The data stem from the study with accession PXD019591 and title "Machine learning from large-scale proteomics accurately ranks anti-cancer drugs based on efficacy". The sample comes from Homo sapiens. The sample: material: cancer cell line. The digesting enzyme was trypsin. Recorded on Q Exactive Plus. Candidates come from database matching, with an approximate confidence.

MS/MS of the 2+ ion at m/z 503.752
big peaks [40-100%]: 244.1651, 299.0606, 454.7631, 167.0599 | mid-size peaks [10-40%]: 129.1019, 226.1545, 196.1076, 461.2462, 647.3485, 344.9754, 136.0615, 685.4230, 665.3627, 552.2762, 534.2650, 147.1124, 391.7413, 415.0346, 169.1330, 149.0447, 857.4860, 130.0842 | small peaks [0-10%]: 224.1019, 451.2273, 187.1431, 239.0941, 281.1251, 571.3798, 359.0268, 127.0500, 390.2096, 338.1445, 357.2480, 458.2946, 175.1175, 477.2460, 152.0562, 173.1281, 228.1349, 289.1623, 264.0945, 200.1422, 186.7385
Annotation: {"b2-H3PO4": 127.0500, "y1-H2O": 129.1019, "y1-NH3": 130.0842, "y1": 147.1124, "b3-H3PO4": 224.1019, "y2-H2O": 226.1545, "NL internal": 228.1349, "y2": 244.1651, "b4-H3PO4": 338.1445, "y3": 357.2480, "y7 2+": 391.7413, "b5-H3PO4": 451.2273, "precursor-H3PO4 2+": 454.7631, "y4": 458.2946, "b6-H3PO4": 552.2762, "y5": 571.3798, "b7-H3PO4": 665.3627, "y6": 685.4230}
What it could be:
1) GS[Phospho]PNLTLPK, secure
PTMs: phosphorylation on S2 | Elemental formula: C41H72N11O16P | Calculated monoisotopic mass: 1005.4896 Da | Explained intensity: 49% | Bond coverage: 7 of 8 | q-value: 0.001 | Protein's organism: Homo sapiens | Precursor neutral mass: 1005.489 Da